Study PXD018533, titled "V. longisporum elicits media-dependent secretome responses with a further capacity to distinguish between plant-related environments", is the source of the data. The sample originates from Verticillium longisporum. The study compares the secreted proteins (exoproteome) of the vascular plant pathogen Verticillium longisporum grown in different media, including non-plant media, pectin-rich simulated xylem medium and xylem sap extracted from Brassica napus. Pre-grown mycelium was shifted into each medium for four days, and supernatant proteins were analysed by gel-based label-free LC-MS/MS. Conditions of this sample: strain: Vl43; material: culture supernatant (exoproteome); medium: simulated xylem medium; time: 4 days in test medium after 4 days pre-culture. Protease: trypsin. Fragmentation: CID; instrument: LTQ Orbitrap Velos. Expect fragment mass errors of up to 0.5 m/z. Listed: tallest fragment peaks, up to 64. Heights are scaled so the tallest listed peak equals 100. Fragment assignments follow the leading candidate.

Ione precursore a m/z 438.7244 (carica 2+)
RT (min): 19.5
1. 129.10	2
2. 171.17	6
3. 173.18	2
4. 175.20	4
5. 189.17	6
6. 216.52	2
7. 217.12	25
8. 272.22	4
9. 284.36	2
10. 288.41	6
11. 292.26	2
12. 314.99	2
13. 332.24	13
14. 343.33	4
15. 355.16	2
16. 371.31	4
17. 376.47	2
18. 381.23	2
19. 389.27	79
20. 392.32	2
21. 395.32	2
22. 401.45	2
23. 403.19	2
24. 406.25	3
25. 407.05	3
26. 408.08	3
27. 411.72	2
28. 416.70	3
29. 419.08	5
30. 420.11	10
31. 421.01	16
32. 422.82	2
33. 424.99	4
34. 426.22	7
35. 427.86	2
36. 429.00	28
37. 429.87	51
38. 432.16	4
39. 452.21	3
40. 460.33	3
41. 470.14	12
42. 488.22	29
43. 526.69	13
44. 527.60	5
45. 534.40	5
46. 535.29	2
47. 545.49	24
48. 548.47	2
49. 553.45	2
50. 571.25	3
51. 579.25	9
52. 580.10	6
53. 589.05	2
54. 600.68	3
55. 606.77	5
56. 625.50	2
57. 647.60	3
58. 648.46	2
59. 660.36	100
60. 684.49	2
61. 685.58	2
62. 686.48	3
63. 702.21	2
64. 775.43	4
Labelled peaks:
y1 +R 175.20
y2 +L 288.41
y3 +T 389.27
y5 +GV 545.49
y6 +D 660.36
y7 +D 775.43
b2 +TD 217.12
b3 +D 332.24
b5-H2O 470.14
b6-H2O 571.25
b7-H2O 684.49
a2 189.17
b5 or y4 488.22
precursor-H2O(2+) 429.87
Hits:
#1 TDDGVTLR (prob. 99%)
Mods: none | Molecular formula: C35H61N11O15 | Precursor mass error: -0.7 ppm | Share of listed intensity explained: 63% | Bonds covered: 6 of 7